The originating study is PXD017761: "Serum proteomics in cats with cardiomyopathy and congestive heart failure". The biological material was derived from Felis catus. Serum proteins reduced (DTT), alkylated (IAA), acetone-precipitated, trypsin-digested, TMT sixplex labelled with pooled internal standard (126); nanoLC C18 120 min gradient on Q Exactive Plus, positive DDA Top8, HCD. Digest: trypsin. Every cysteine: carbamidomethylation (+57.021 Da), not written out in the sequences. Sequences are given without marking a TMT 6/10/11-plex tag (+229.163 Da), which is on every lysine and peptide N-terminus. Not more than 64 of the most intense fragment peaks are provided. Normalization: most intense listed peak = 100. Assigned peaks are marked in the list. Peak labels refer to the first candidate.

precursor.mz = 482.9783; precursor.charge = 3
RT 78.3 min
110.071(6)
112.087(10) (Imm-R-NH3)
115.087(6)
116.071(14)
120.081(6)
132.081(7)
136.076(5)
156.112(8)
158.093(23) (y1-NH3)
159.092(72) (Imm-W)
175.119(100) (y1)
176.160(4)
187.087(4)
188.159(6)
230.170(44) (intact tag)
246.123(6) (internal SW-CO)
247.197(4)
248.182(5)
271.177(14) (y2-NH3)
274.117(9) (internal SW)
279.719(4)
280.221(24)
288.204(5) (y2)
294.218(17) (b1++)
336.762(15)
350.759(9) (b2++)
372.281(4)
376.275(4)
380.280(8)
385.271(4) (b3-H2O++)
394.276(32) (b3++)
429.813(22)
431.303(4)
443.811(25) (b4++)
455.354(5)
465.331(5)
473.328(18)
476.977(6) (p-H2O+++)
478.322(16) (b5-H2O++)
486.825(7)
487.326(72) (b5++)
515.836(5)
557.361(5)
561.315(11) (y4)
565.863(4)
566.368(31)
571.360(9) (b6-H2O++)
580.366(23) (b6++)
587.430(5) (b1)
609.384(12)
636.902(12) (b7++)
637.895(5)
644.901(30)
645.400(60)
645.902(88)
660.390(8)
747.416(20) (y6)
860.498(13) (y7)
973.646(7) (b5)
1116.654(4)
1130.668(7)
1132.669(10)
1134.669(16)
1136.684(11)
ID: KISVSWLR
Estimated probability: 0.99
Molecular formula: C62[13C]8H117N15[15N]2O15; Calculated mass: 1445.9124 Da; Share of listed intensity explained: 54%; Backbone bonds with an ion: 7 of 7; Taxon: Felis catus; Neutral mass: 1445.913 Da; Order taken from the database: none